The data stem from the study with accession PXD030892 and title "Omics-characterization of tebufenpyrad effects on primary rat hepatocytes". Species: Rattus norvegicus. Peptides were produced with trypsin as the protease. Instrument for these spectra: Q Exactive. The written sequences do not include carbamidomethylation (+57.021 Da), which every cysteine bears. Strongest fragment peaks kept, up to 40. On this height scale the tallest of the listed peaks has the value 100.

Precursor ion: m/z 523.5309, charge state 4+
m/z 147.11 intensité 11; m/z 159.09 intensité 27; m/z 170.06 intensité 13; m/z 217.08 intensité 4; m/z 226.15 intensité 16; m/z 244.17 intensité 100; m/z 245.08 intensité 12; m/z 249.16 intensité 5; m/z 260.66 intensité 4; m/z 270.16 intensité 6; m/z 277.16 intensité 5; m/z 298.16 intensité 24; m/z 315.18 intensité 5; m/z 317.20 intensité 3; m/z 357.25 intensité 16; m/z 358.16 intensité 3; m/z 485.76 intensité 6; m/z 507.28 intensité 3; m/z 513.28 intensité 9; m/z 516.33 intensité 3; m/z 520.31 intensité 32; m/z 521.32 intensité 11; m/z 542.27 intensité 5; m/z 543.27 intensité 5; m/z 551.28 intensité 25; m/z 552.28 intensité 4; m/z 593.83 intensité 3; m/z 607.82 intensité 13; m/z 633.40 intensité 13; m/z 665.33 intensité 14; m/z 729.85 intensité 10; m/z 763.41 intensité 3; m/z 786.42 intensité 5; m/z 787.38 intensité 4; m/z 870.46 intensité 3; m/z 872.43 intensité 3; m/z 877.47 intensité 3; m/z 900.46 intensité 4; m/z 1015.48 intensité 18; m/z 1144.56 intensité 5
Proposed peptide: WKDSLRPSMIDELYLPK (99%)
Elemental formula: C96H151N23O27S
Observed mass: 2090.094 Da
Identified fragments:
- 147.11: y1
- 244.17: y2
- 357.25: y3
- 520.31: y4
- 260.66: y4(2+)
- 633.40: y5
- 317.20: y5(2+)
- 877.47: y7
- 315.18: b2
- 786.42: b6
- 485.76: b8(2+)
- 551.28: b9(2+)
- 607.82: b10(2+)
- 665.33: b11(2+)
- 729.85: b12(2+)
- 226.15: y2-H2O
- 298.16: b2-NH3
- 542.27: b9-H2O(2+)
- 217.08: int DE-CO
- 245.08: int DE
- 249.16: int LY-CO
- 277.16: int LY
- 358.16: int IDE
- 159.09: immonium W